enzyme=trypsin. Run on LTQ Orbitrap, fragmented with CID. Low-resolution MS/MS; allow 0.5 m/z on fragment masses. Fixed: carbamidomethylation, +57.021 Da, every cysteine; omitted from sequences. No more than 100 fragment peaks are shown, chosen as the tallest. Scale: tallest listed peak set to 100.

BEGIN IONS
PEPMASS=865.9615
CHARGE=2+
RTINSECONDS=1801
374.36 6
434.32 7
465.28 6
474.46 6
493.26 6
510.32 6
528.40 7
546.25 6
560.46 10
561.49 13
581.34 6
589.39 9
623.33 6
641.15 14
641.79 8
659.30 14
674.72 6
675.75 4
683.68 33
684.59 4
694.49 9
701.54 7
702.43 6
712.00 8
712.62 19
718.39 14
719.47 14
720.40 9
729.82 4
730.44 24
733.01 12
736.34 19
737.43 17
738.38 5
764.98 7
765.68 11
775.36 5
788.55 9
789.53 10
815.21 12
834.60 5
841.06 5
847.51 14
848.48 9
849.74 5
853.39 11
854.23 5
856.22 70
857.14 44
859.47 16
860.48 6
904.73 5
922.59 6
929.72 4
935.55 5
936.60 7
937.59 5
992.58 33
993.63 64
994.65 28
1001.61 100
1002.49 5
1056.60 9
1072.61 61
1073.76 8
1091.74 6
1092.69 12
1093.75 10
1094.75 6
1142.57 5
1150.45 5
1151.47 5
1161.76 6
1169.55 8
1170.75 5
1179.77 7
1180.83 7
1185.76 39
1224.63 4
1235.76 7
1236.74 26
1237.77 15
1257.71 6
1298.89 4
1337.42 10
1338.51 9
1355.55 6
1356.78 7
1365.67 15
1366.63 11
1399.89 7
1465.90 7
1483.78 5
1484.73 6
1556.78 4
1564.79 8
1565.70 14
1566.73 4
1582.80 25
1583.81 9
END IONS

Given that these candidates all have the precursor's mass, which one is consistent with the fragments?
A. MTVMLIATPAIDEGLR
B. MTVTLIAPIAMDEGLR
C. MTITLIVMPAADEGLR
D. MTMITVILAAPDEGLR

Answer: B (MTVTLIAPIAMDEGLR). Matching the b and y ions to the spectrum gives 7 for A, 15 for B, 6 for C and 6 for D.

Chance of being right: 99%
Fragment assignments: 474.46 y4, 589.39 y5, 1001.61 y9, 1072.61 y10, 1185.76 y11, 1298.89 y12, 1399.89 y13, 546.25 b5, 659.30 b6, 730.44 b7, 1142.57 b11, 1257.71 b12, 1556.78 b15, 528.40 b5-H2O, 712.62 b7-H2O, 922.59 b9-H2O, 993.63 b10-H2O, 994.65 b10-H2O isotope, 1002.49 y9 isotope, 1073.76 y10 isotope